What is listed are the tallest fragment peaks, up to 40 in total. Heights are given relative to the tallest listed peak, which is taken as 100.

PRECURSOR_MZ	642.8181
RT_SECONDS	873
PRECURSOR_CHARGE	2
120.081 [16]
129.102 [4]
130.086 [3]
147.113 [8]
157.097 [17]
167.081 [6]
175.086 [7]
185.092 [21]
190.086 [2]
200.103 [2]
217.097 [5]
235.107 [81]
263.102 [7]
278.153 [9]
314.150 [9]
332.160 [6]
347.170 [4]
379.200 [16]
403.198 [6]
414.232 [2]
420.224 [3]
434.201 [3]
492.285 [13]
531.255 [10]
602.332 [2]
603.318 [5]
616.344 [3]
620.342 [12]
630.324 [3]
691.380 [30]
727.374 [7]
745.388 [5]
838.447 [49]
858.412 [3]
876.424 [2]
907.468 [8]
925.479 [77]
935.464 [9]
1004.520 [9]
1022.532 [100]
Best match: DFPSFAQLTMK, 0.99
Modifications: none
Molecular formula: C59H89N13O17S
Backbone bonds with an ion: 9 of 10
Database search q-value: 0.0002
Neutral mass: 1283.622 Da
What each peak is:
immonium F	120.081
y1-H2O	129.102
y1-NH3	130.086
y1	147.113
int. PS-CO	157.097
int. PS-H2O	167.081
int. PS	185.092
int. AQ	200.103
a2	235.107
b2	263.102
y2	278.153
a3	332.160
int. FAQ	347.170
y3	379.200
int. PSFA	403.198
int. AQLT	414.232
int. SFAQ	434.201
y4	492.285
int. PSFAQ	531.255
y5-H2O	602.332
y5-NH3	603.318
y5	620.342
y6	691.380
y7	838.447
y8-H2O	907.468
y8	925.479
y9-H2O	1004.520
y9	1022.532

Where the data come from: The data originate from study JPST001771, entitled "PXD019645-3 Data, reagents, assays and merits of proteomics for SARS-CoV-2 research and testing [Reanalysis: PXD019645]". Proteolysis was carried out with trypsin. Mass spectrometer: Orbitrap Fusion Lumos.